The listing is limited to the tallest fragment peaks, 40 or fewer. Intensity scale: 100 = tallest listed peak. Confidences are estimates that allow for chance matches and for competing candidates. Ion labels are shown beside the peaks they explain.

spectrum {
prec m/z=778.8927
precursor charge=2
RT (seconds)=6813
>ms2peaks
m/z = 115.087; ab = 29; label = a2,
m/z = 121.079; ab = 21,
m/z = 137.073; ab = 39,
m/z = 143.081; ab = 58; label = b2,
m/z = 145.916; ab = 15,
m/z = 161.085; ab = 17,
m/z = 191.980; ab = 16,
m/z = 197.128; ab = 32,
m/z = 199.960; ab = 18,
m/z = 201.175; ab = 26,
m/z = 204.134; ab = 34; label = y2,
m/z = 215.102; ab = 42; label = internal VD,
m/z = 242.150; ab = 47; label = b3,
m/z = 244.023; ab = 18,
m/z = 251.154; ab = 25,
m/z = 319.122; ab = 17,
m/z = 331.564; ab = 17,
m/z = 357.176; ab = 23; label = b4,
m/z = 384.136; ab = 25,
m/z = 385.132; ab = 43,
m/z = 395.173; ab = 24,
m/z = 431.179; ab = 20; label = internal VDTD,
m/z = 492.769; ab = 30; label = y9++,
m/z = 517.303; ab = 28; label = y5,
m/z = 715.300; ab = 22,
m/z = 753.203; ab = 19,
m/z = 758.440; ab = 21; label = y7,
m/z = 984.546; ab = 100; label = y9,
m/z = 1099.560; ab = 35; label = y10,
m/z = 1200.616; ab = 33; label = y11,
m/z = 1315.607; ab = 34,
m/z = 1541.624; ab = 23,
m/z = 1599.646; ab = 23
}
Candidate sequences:
  AAVDTDPEIQAEIGK, near certain
Elemental formula: C66H109N17O26
Theoretical neutral mass: 1555.7730 Da
Intensity explained: 51%
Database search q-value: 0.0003
Residues the ladder does not order: P7-E8, I9-Q10, A11-I13, G14-K15

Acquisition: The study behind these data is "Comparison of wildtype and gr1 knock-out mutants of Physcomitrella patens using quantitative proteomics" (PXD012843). Sample: Physcomitrium patens. The sample: material: protonema; treatment: high light; time: 1 h; mixed genotypes: wild type background (plastid roGFP2 sensor line) and gr1 knockout. Peptides were produced with trypsin as the protease. Fragmentation by HCD; spectra measured on Q Exactive.